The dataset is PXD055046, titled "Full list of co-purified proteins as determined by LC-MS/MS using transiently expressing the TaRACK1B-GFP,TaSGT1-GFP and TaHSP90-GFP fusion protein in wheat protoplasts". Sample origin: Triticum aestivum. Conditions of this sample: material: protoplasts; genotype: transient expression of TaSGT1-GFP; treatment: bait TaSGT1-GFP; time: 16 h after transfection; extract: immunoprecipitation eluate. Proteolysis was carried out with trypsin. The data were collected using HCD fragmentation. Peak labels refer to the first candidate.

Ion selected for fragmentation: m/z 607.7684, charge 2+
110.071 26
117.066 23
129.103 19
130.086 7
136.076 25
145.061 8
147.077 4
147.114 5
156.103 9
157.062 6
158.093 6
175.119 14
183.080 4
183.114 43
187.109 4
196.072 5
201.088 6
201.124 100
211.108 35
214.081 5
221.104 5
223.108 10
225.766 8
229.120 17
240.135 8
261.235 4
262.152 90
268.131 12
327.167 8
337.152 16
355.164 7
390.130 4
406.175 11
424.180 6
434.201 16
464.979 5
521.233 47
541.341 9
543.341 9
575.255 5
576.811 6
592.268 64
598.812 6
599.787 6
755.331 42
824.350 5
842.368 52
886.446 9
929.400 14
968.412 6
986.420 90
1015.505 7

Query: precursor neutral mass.
It comes to 1213.522 Da, via (m/z − 1.00728) × 2.

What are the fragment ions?
117.07 internal-GS-CO | 136.08 Y immonium | 145.06 internal-GS | 158.09 y1-NH3 | 175.12 y1 | 201.12 a2 | 211.11 b2-H2O | 229.12 b2 | 262.15 y2 | 268.13 b3-H2O | 355.16 b4-H2O | 434.20 y4 | 521.23 y5 | 592.27 y6 | 755.33 y7 | 824.35 y8-H2O | 842.37 y8 | 929.40 y9 | 968.41 y10-H2O | 986.42 y10

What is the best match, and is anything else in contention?
EVGSSYASGDSR (0.99)

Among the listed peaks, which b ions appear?
b2.